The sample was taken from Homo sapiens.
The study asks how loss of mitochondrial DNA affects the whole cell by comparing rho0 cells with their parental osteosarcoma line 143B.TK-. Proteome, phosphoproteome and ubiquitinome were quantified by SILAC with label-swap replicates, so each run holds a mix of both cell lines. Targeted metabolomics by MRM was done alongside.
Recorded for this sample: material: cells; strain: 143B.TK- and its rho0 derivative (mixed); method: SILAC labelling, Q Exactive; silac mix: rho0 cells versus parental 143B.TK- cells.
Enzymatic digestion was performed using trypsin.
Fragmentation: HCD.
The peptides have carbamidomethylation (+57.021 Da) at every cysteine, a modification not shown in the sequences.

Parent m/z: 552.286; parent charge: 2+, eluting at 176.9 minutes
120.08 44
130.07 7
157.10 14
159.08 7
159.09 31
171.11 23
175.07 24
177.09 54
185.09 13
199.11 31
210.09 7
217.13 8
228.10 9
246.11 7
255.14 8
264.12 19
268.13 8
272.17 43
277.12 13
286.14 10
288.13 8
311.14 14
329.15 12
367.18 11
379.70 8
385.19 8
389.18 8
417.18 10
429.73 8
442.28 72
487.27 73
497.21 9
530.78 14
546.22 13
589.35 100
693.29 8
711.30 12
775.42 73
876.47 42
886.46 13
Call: (carb)-SPTWFGIPR
Reliability: 99%
Mods: carbamylation on the N-terminus
Calculated monoisotopic mass: 1102.5560 Da
Matched intensity: 71%
Organism: Homo sapiens
Precursor neutral mass: 1102.557 Da
Residues the ladder does not order: G6-I7, P8-R9
Ion assignments: immonium F (120.08) | immonium W (159.09) | int. GI (171.11) | int. PT (199.11) | b2-H2O (210.09) | b2 (228.10) | y2-NH3 (255.14) | y2 (272.17) | int. TW (288.13) | b3-H2O (311.14) | b3 (329.15) | int. PTW-H2O (367.18) | y6-NH3(2+) (379.70) | int. PTW (385.19) | y7-H2O(2+) (429.73) | y4 (442.28) | y8(2+) (487.27) | b4-H2O (497.21) | y5 (589.35) | y6 (775.42) | y7 (876.47)